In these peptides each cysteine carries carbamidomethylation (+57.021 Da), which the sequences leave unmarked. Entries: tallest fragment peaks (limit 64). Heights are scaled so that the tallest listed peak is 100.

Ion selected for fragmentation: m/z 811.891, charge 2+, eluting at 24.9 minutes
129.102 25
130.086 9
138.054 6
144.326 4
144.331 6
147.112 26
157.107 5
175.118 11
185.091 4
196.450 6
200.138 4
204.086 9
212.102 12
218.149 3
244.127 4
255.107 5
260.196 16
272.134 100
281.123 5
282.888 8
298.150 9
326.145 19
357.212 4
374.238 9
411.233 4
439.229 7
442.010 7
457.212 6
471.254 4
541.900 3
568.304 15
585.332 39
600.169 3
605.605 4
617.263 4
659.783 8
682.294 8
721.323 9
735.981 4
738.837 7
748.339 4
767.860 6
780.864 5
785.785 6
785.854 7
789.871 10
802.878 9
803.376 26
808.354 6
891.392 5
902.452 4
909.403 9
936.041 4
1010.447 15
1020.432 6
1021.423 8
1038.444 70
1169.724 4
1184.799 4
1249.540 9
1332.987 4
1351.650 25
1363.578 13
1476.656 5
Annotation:
mz,ion
147.112,y1
260.196,y2
374.238,y3
585.332,y5
902.452,y8
1351.650,y12
272.134,b2
457.212,b4
721.323,b6
808.354,b7
909.403,b8
1038.444,b9
1249.540,b11
1363.578,b12
682.294,b12^2
1476.656,b13
738.837,b13^2
129.102,y1-H2O
130.086,y1-NH3
357.212,y3-NH3
471.254,y4-NH3
568.304,y5-NH3
255.107,b2-NH3
891.392,b8-H2O
1020.432,b9-H2O
1021.423,b9-NH3
1010.447,a9
802.878,precursor-H2O^2
803.376,precursor-NH3^2
212.102,int. PN
326.145,int. PNN
439.229,int. PNNL
Peptide call: RN[+0.9840]GQTYSTEPNNLK
Assignment confidence: near certain
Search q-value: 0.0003 | Precursor neutral mass: 1621.767 Da | Residues the ladder does not order: R1-N2, G3-Q4, T5-Y6, P10-N11

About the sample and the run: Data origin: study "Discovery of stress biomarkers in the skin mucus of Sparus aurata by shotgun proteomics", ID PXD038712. Sample species: Sparus aurata. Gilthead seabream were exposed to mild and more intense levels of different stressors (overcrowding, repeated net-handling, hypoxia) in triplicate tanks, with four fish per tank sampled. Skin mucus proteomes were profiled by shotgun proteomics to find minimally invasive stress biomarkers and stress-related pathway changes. Experimental condition: material: skin mucus; treatment: hypoxia. The digest was prepared with trypsin. Instrument for these spectra: Q Exactive.